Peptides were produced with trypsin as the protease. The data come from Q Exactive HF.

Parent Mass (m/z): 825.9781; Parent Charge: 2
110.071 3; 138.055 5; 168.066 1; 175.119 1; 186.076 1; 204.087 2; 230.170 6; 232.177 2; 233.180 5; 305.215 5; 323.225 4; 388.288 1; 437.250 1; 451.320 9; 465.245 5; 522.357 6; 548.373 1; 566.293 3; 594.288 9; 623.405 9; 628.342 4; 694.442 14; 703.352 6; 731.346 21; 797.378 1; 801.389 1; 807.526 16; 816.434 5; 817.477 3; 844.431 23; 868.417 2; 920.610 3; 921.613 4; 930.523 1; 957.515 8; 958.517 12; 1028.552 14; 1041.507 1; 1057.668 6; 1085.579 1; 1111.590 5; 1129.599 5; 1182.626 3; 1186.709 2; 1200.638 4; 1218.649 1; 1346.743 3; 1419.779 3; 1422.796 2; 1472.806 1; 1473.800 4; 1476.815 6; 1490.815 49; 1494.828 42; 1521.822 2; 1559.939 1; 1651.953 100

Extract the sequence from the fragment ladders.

The precursor sits at m/z 825.9781 with charge 2+, so the neutral mass is 1649.942 Da.

y series, C-terminal residue first, counted from water plus a proton (19.018):
y1 451.320: +432.302 = K(+304.21)
y2 522.357: +71.037 = A
y3 623.405: +101.048 = T
y4 694.442: +71.037 = A
y5 807.526: +113.084 = L/I
y6 920.610: +113.084 = L/I
y7 1057.668: +137.058 = H
y8 1186.709: +129.041 = E
How far from the last y ion to MH+? 464.24 = C(+57.02) with the terminal +304.21

Stepping through the b ions from the N-terminus, beginning from a proton (1.007):
b1 465.245: +464.238 = C(+57.02) with the terminal +304.21
b2 594.288: +129.043 = E
b3 731.346: +137.058 = H
b4 844.431: +113.085 = L/I
b5 957.515: +113.084 = L/I
b6 1028.552: +71.037 = A
b7 1129.599: +101.047 = T
b8 1200.638: +71.039 = A
From the last b ion to the whole peptide (MH+, less water): 432.30 = K(+304.21)

The matched sequence, [TMTpro]-C[Carbamidomethyl]EHLLATAK[TMTpro], has a theoretical mass of 1649.942 Da. The masses do not tell L from I, so that choice is not read from the ladders.

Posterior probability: 0.99
Peak assignments: 110.071 is imm H, 305.215 is intact tag, 437.250 is a1, 451.320 is y1, 465.245 is b1, 522.357 is y2, 566.293 is a2, 594.288 is b2, 623.405 is y3, 694.442 is y4, 703.352 is a3, 731.346 is b3, 807.526 is y5, 816.434 is a4, 844.431 is b4, 920.610 is y6, 921.613 is y6 isotope, 957.515 is b5, 1028.552 is b6, 1057.668 is y7, 1111.590 is b7-H2O, 1129.599 is b7, 1182.626 is b8-H2O, 1186.709 is y8, 1200.638 is b8